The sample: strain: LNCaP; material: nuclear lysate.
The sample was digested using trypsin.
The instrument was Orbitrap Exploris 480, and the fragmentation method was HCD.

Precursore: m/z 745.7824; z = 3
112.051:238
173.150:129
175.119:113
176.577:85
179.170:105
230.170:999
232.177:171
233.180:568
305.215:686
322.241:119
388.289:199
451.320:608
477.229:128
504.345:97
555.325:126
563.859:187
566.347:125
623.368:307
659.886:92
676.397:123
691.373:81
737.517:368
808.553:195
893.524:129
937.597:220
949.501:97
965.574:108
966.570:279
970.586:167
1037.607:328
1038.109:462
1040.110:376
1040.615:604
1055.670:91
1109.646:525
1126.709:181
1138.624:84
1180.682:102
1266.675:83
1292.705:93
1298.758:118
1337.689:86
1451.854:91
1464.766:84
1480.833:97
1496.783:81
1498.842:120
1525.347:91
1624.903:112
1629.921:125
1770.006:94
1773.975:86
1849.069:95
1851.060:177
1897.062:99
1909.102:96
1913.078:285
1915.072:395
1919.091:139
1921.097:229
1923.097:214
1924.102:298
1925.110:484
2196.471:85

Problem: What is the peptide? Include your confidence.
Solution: (+304.21)-K(+304.21)AEGDAK(+304.21)GDK(+304.21) [very high]

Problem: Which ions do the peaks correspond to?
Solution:
ion	m/z
tag ion	305.215
y1	451.320
b5(2+)	555.325
y5(2+)	563.859
y2	566.347
y3	623.368
int GDAK(+304.21)	676.397
b1	737.517
b2	808.553
b3	937.597
y4	1055.670
b5	1109.646
y5	1126.709
b6	1180.682
y7	1298.758
y9-H2O	1480.833
y9	1498.842

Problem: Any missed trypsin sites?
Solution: After K1 and K7; 2 in total.

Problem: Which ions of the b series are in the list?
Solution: b1, b2, b3, b5 and b6.

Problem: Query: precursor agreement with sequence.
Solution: Expected m/z 745.7865; deviation -5.5 ppm.